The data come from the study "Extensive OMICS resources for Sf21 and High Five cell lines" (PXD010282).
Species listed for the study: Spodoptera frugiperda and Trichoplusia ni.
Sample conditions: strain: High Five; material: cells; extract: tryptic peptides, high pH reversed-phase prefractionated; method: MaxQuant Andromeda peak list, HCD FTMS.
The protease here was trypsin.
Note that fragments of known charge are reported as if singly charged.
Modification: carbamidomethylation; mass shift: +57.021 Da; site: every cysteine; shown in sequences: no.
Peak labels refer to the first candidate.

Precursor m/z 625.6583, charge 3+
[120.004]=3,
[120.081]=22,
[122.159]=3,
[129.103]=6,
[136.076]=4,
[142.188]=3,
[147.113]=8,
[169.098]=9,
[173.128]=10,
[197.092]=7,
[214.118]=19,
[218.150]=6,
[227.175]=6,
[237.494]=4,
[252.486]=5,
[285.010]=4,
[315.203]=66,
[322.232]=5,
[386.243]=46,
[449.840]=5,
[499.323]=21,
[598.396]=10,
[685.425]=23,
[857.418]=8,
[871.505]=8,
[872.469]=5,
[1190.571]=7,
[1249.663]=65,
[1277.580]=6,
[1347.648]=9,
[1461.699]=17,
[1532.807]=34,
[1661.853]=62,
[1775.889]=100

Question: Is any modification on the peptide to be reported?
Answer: No modifications to list.

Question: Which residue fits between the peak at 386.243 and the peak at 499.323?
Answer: The gap is 113.080, which matches leucine or isoleucine (L/I), residue mass 113.084.

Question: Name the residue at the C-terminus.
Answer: Lysine, symbol K.

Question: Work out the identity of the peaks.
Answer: y17 = 1775.889, y3 = 315.203, y16 = 1661.853, y4 = 386.243, y15 = 1532.807, y7 = 685.425, F immonium = 120.081, y5 = 499.323, b2 = 214.118, y6 = 598.396, int. AP = 169.098, b8 = 857.418, y9 = 871.505, y1 = 147.113, b2-NH3 = 197.092, y1-H2O = 129.103, y2 = 218.150, b12 = 1277.580

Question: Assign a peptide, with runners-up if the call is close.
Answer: {"VNESRPSSFGESVIAPAK": 0.99}

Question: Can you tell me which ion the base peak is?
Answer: The ion observed at m/z 1775.889 is y17. It represents the last 17 residues (NESRPSSFGESVIAPAK), charge 1+.

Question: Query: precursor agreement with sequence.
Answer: The m/z calculates to 625.6584, so the error is -0.2 ppm.

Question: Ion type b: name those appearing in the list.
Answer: b2, b8 and b12.

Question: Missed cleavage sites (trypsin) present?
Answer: None were missed.